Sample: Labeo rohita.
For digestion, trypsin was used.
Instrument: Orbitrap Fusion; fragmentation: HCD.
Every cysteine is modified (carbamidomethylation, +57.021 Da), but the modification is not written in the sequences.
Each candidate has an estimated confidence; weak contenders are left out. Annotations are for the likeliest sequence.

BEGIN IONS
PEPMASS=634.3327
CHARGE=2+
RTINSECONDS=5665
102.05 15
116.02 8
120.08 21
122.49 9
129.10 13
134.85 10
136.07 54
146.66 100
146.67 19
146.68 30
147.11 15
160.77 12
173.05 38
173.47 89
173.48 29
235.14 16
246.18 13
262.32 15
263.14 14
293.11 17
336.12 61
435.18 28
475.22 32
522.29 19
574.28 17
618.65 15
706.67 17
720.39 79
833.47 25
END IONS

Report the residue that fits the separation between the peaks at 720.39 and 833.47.
Delta = 113.08; match: leucine or isoleucine (L/I) (residue mass 113.08).

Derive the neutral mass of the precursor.
The calculation (m/z − 1.00728) × 2 returns 1266.651 Da.

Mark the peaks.
- y6, 720.39
- b2, 336.12
- Y immonium, 136.07
- b1, 173.05
- int PTFE, 475.22
- b3, 435.18
- y7, 833.47
- F immonium, 120.08
- y4, 522.29
- y1, 147.11
- E immonium, 102.05
- y1-H2O, 129.10
- y2, 246.18

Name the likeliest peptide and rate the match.
* (carb)-EYVLPTFEVK (prob. 0.90)

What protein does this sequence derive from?
Complement C3-like protein (ROHU_027951, A0A498M8Y8), residues 226 to 235; the same sequence is also encoded elsewhere (other genes: 8).

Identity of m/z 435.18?
Ion: b3. m/z: 435.18. Corresponds to the first 3 residues (EYV), charge 1+.

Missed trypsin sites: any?
No.

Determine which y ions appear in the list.
y1, y2, y4, y6 and y7.